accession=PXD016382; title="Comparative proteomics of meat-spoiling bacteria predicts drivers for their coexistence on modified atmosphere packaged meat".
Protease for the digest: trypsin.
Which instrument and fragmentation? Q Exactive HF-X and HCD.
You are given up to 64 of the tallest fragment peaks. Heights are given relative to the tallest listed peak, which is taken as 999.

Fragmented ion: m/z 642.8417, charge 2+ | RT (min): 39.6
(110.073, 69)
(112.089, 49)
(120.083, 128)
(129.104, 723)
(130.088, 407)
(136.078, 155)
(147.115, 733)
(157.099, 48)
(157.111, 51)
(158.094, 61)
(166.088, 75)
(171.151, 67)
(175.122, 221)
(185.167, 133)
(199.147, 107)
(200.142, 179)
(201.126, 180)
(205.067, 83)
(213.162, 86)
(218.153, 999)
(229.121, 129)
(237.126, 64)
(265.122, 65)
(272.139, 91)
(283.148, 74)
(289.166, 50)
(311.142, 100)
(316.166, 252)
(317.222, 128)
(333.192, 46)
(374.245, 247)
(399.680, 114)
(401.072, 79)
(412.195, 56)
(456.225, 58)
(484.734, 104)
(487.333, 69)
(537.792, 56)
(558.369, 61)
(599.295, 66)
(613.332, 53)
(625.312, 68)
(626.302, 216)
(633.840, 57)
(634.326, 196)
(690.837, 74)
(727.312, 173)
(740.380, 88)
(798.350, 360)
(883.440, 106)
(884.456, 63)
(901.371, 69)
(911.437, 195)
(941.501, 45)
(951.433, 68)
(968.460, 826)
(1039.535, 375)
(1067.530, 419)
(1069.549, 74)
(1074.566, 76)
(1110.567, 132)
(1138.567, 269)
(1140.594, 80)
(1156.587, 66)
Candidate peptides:
- RDYYEALGVAK: 0.99
PTMs: none
Precursor error: +13.9 ppm
From protein: Chaperone protein DnaJ (dnaJ, A0AAW9K179)
Location: 4-14
Taxon: Carnobacterium maltaromaticum
Precursor neutral mass: 1283.669 Da
Identified fragments: immonium R-NH3 112.089, y_1-H2O 129.104, y_1-NH3 130.088, immonium Y 136.078, y_1 147.115, int GV 157.099, y_2-H2O 200.142, y_2-NH3 201.126, y_2 218.153, b_2 272.139, y_3 317.222, y_4 374.245, b_6++ 399.680, b_7++ 456.225, b_8++ 484.734, y_5 487.333, y_6 558.369, prec-H2O++ 633.840, prec-NH3++ 634.326, b_5 727.312, b_6 798.350, a_7 883.440, b_7 911.437, b_8-NH3 951.433, b_8 968.460, a_9 1039.535, b_9 1067.530, y_10-H2O 1110.567, b_10 1138.567